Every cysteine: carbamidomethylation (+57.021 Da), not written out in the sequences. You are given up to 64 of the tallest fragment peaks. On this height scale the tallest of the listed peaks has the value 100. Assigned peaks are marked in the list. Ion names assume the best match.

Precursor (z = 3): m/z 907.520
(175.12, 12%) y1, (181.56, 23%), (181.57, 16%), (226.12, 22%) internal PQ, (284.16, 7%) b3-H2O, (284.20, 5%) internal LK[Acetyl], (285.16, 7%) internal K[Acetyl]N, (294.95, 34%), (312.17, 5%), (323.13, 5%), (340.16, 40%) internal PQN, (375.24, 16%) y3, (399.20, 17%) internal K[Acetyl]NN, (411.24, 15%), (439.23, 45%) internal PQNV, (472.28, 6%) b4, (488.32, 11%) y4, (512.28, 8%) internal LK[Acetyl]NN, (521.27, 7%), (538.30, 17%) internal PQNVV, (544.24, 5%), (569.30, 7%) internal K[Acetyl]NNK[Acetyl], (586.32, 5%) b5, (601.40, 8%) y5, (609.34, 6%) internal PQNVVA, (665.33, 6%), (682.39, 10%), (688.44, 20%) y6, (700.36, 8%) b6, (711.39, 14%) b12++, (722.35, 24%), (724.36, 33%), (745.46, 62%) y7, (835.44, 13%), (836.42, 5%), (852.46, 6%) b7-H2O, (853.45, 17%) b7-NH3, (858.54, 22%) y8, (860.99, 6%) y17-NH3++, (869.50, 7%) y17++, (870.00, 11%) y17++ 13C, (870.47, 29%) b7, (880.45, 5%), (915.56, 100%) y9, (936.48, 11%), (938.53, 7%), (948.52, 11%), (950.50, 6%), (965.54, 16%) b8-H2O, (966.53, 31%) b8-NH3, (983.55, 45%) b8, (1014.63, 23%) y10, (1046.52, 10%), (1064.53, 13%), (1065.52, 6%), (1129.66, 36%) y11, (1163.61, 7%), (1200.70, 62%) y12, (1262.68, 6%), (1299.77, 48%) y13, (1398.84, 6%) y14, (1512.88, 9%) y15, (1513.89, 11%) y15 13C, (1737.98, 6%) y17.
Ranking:
1. STLK[Acetyl]NNK[Acetyl]IPQNVVADVGIGSIISLR, high, 90%
Modifications: acetylation on K4 and acetylation on K7
Chemical formula: C119H206N34O38
Matched intensity: 75%
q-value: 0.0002
Protein: Dolichyl-phosphate-mannose--protein mannosyltransferase 1 (PMT1, P33775)
Taxon: Saccharomyces cerevisiae
Neutral mass: 2719.538 Da

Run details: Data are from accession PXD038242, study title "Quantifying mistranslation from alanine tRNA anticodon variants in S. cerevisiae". Sample species: Saccharomyces cerevisiae. Conditions of this sample: material: cells; medium: medium lacking leucine and uracil. The proteins were cleaved with trypsin. Instrument = Orbitrap Eclipse; fragmentation = HCD.